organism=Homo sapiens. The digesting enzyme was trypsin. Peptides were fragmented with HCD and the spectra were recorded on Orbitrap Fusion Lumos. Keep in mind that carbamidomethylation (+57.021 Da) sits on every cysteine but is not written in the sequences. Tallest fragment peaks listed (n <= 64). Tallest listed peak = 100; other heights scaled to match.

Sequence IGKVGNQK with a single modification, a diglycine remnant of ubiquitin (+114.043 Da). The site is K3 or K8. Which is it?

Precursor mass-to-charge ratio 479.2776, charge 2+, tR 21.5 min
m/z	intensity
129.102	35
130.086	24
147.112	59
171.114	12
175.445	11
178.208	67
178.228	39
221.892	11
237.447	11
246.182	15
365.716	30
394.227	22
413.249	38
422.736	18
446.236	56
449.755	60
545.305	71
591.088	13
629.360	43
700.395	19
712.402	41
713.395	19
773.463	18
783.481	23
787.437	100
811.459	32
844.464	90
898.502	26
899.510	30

The modification is on K3: IGK(gg)VGNQK. Modification at K3 explains y1+ at 147.112, y4+ at 446.236 and y5+ at 545.305; modification at K8 does not.

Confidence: very high
Peaks accounted for: 129.102: y1-H2O+; 130.086: y1-NH3+; 147.112: y1+; 171.114: b2+; 394.227: y6++; 413.249: b3+; 422.736: y7++; 446.236: y4+; 545.305: y5+; 787.437: y6+; 844.464: y7+